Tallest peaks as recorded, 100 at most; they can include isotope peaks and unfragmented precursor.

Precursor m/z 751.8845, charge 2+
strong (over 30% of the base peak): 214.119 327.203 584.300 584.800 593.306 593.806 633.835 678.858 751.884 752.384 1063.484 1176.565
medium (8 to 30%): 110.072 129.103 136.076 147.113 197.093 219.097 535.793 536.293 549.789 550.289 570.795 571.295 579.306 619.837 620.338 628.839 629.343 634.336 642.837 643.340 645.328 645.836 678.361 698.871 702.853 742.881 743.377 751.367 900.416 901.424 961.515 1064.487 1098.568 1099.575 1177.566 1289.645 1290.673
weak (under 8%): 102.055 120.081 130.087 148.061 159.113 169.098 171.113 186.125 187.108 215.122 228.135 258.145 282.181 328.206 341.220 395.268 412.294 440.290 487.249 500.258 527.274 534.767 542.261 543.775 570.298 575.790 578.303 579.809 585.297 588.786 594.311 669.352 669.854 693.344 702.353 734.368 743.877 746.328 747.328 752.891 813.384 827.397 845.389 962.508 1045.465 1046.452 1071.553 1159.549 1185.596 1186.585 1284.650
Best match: VNLLYSRDHSVAE
Match probability: 0.99
Other candidates: none close
Modifications: none | Intensity explained: 83% | Cleavages seen: 11 of 12 | Protein: Delta(3,5)-Delta(2,4)-dienoyl-CoA isomerase, mitochondrial (ECH1, Q13011) | Protein positions: 277-289 | Organism: Homo sapiens | Measured neutral mass: 1501.754 Da | Order not shown by the fragments: R7-D8
Interpreted peaks: 148.061 y1+, 219.097 y2+, 542.261 y5+, 813.384 y7+, 900.416 y8+, 1063.484 y9+, 1176.565 y10+, 588.786 y10++, 1289.645 y11+, 645.328 y11++, 702.353 y12++, 214.119 b2+, 327.203 b3+, 440.290 b4+, 961.515 b8+, 1098.568 b9+, 549.789 b9++, 1185.596 b10+, 593.306 b10++, 642.837 b11++, 678.361 b12++, 1045.465 y9-H2O+, 1046.452 y9-NH3+, 1159.549 y10-NH3+, 693.344 y12-H2O++, 197.093 b2-NH3+, 584.300 b10-H2O++, 633.835 b11-H2O++, 669.352 b12-H2O++, 669.854 b12-NH3++, 186.125 a2+, 412.294 a4+, 742.881 precursor-H2O++, 743.377 precursor-NH3++, 751.884 precursor++, 159.113 int(SV-CO), 169.098 int(SV-H2O), 171.113 int(VA), 187.108 int(SV), 228.135 int(NL), 258.145 int(SVA), 341.220 int(NLL), 102.055 immonium E, 110.072 immonium H, 136.076 immonium Y, 215.122 b2+ isotope, 328.206 b3+ isotope, 550.289 b9++ isotope, 584.800 b10-H2O++ isotope, 585.297 b10-H2O++ 2nd isotope, 593.806 b10++ isotope, 594.311 b10++ 2nd isotope, 634.336 b11-H2O++ isotope, 643.340 b11++ isotope, 645.836 y11++ isotope, 678.858 b12++ isotope, 702.853 y12++ isotope, 743.877 precursor-NH3++ isotope, 752.384 precursor++ isotope, 752.891 precursor++ 2nd isotope, 901.424 y8+ isotope, 1064.487 y9+ isotope, 1099.575 b9+ isotope, 1177.566 y10+ isotope

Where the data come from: organism=Homo sapiens. Precursors were fragmented using HCD.